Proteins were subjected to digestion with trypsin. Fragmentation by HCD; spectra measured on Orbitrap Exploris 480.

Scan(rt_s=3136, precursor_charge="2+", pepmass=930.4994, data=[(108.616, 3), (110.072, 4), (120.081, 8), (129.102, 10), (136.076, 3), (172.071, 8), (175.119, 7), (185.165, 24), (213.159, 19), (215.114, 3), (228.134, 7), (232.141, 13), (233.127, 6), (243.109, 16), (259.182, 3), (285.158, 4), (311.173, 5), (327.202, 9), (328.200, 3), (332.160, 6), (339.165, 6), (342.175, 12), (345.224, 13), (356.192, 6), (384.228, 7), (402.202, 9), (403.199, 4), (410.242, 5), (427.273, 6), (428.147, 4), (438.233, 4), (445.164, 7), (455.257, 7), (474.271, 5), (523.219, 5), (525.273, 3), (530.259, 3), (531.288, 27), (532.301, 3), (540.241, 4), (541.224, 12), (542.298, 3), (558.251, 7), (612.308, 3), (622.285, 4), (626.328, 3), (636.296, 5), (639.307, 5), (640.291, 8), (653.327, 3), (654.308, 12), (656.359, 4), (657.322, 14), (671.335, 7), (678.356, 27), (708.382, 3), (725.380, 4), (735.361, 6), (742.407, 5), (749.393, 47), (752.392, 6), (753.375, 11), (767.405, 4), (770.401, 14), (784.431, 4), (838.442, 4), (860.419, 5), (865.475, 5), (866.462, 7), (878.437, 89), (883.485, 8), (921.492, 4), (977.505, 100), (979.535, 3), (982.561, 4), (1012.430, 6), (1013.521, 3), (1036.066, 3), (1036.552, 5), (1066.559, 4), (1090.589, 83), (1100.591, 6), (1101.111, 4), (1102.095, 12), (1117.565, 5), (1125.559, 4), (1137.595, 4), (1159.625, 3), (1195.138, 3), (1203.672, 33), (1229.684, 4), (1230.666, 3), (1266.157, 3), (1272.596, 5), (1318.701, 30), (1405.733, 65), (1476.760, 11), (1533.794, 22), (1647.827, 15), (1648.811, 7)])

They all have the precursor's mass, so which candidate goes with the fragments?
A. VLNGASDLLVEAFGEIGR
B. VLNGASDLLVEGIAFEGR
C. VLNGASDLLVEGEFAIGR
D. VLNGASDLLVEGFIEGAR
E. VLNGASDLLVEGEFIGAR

Choice A (VLNGASDLLVEAFGEIGR). The counts of b and y ions that match are 26 for A, 22 for B, 23 for C, 21 for D and 21 for E.

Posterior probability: 99%
Peak assignments: y1+ = 175.119 | y2+ = 232.141 | y3+ = 345.224 | y4+ = 474.271 | y5+ = 531.288 | y6+ = 678.356 | y7+ = 749.393 | y8+ = 878.437 | y9+ = 977.505 | y10+ = 1090.589 | y11+ = 1203.672 | y12+ = 1318.701 | y13+ = 1405.733 | y14+ = 1476.760 | y15+ = 1533.794 | y15++ = 767.405 | y16+ = 1647.827 | b2+ = 213.159 | b3+ = 327.202 | b4+ = 384.228 | b5+ = 455.257 | b6+ = 542.298 | b7+ = 657.322 | b8+ = 770.401 | b9+ = 883.485 | b10+ = 982.561 | y2-NH3+ = 215.114 | y3-NH3+ = 328.200 | y8-H2O+ = 860.419 | b5-NH3+ = 438.233 | b6-NH3+ = 525.273 | b7-H2O+ = 639.307 | b7-NH3+ = 640.291 | b8-H2O+ = 752.392 | b8-NH3+ = 753.375 | b9-H2O+ = 865.475 | b9-NH3+ = 866.462 | a2+ = 185.165 | a8+ = 742.407 | prec-H2O++ = 921.492 | int(NG) = 172.071 | int(LN) = 228.134 | int(NGA) = 243.109 | int(LNGA) = 356.192 | immonium F = 120.081